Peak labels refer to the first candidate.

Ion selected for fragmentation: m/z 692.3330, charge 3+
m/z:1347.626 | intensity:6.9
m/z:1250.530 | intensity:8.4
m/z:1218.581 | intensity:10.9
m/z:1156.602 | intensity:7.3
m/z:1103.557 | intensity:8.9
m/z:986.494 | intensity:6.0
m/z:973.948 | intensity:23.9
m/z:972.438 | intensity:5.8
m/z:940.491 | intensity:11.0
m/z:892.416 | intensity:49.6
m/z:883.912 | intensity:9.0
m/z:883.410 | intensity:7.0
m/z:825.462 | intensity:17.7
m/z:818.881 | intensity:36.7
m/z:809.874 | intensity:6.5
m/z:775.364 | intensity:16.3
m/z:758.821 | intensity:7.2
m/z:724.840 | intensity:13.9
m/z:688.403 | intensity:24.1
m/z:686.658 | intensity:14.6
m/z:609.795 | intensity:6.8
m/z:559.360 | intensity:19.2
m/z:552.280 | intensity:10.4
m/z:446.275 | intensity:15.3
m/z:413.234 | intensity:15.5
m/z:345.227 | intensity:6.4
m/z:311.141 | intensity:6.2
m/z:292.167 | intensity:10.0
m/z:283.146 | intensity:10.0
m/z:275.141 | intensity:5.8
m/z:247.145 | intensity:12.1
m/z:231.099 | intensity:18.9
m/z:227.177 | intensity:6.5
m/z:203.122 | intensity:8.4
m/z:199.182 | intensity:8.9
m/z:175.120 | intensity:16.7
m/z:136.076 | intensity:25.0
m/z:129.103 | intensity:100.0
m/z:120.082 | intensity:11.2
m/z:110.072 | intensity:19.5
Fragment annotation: Imm-H = 110.072, Imm-F = 120.082, Imm-Y = 136.076, y1 = 175.120, int(TE) = 231.099, b2-NH3 = 275.141, int(YF-CO) = 283.146, b2 = 292.167, int(YF) = 311.141, y3 = 345.227, y7²⁺ = 413.234, y4 = 446.275, y9²⁺ = 552.280, y5 = 559.360, y10²⁺ = 609.795, p-NH3³⁺ = 686.658, y6 = 688.403, y12²⁺ = 724.840, b12²⁺ = 758.821, y13²⁺ = 775.364, y14-H2O²⁺ = 809.874, y14²⁺ = 818.881, y7 = 825.462, y15-H2O²⁺ = 883.410, y15-H2O²⁺ isotope = 883.912, y15²⁺ = 892.416, y8 = 940.491, b8 = 972.438, y16²⁺ = 973.948, y9 = 1103.557, y10 = 1218.581, b10 = 1250.530, y11 = 1347.626
Sequences that fit:
#1 KYFSTTEDYDHEITGLR - 99%
Modifications: none
Chemical formula: C92H135N23O32
Calculated mass: 2073.9643 Da
Intensity explained: 76%
Species: Homo sapiens

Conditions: Sample from Homo sapiens. The sample: material: saliva; clinical group: healthy. MS/MS fragmentation: HCD.